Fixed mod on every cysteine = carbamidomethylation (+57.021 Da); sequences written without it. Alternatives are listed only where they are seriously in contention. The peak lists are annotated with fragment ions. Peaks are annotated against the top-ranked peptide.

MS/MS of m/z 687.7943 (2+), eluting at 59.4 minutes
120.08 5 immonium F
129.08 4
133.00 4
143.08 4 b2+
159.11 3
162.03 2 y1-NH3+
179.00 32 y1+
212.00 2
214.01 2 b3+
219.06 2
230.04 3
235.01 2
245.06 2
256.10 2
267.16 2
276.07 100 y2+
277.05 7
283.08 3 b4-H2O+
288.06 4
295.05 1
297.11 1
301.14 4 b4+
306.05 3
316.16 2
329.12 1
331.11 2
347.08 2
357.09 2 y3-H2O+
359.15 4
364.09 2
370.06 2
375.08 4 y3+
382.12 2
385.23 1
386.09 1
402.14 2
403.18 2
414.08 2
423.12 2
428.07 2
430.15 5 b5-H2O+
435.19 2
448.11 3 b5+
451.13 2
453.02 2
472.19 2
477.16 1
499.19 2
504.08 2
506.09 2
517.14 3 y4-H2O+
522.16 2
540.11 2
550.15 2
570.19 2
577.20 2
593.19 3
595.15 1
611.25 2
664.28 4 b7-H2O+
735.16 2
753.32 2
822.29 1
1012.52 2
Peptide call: AAASFFSASCVPC (almost certain)
Formula: C59H87N15O19S2; Intensity explained: 61%; Bonds covered: 7 of 12; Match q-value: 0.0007; Neutral mass: 1373.574 Da; Peptide ends: one end was not made by the enzyme

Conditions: For digestion, trypsin was used. Precursors were fragmented using HCD. The fragment scans are low resolution (about ±0.5 m/z).